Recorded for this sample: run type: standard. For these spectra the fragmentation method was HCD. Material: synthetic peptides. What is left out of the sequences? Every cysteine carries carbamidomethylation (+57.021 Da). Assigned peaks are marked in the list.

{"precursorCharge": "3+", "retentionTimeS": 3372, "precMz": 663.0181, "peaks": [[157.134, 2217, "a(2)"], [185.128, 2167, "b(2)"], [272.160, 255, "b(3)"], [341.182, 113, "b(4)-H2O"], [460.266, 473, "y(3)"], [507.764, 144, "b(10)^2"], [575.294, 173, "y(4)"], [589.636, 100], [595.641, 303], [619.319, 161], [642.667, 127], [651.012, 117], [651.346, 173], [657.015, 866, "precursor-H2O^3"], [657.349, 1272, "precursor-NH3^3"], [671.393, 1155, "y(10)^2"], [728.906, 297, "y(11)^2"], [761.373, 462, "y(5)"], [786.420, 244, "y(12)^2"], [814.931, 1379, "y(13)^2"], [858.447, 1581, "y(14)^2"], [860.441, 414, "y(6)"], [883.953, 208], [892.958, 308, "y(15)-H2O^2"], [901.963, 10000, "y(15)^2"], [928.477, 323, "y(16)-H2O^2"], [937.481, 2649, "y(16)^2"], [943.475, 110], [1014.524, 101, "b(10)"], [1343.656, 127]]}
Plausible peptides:
1) LASSGDDLRVIVWDWVR (near certain)
Elemental formula: C90H139N25O26 | Mass error: +0.1 ppm | Explained intensity: 95% | Backbone bonds with an ion: 12 of 16 | Order not fixed by the main ion series: L8-V10, W15-R17